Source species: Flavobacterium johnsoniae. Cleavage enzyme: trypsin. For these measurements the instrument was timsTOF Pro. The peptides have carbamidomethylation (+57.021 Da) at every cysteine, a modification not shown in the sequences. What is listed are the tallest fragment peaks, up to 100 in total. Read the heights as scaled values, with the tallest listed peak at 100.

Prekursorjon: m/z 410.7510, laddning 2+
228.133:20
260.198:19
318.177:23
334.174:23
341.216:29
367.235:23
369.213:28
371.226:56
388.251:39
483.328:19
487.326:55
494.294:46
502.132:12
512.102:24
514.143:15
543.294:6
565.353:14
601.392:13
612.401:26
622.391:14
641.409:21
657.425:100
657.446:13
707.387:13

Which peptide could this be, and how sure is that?
YGLVQIK
Estimated confidence: high

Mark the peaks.
260.198: y2 +IK
388.251: y3 +Q
487.326: y4 +V
657.425: y6 +GL
334.174: b3 +YGL
371.226: y3-17
543.294: b5-18
228.133: internal-VQ
341.216: internal-LVQ

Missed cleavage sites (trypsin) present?
Zero missed sites.

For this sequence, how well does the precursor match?
We calculate m/z 410.7500, so the error is +2.4 ppm.

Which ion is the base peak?
m/z: 657.425 | Ion: y6 | Description: the last 6 residues (GLVQIK), charge 1+

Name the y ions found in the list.
y2, y3, y4 and y6.